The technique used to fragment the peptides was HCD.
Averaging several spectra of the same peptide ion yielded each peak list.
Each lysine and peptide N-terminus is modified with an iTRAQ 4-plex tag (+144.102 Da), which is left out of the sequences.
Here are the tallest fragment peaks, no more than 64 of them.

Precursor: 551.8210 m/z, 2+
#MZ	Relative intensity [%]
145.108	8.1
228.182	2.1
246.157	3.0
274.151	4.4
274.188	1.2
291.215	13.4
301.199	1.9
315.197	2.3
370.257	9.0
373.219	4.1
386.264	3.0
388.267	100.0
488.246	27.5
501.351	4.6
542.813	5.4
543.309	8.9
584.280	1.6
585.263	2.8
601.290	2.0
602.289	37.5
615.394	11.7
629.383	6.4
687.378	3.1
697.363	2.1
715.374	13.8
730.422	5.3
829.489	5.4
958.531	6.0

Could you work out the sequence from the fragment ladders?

Precursor: m/z 551.8210; charge: 2+; neutral mass: 1101.627 Da.

Beginning at water plus a proton (19.018), read the y ions from the C-terminus:
y1 291.215: +272.197 = K(+144.10)
y2 388.267: +97.052 = P
y3 501.351: +113.084 = L/I
y4 615.394: +114.043 = N
y5 730.422: +115.028 = D
y6 829.489: +99.067 = V
Last y -> MH+ (whole peptide): 273.15 = E with the terminal +144.10

Stepping through the b ions from the N-terminus, beginning from a proton (1.007):
b1 274.151: +273.144 = E with the terminal +144.10
b2 373.219: +99.068 = V
b3 488.246: +115.027 = D
b4 602.289: +114.043 = N
b5 715.374: +113.085 = L/I
Spacing between the final b ion and MH+ minus water: 369.25 = tentatively K(+144.10) + P, order unknown

Matched to EVDNIPK, 1101.627 Da calc. The ladders do not distinguish L from I.

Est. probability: 99%
Explained peaks: y1 at 291.215 | y2 at 388.267 | y3 at 501.351 | y4 at 615.394 | y5 at 730.422 | y6 at 829.489 | b1 at 274.151 | b2 at 373.219 | b3 at 488.246 | b4 at 602.289 | b5 at 715.374 | y1-NH3 at 274.188 | y2-H2O at 370.257 | b4-H2O at 584.280 | b4-NH3 at 585.263 | b5-H2O at 697.363 | a1 at 246.157 | a5 at 687.378 | precursor-H2O 2+ at 542.813 | precursor-NH3 2+ at 543.309 | intact tag at 145.108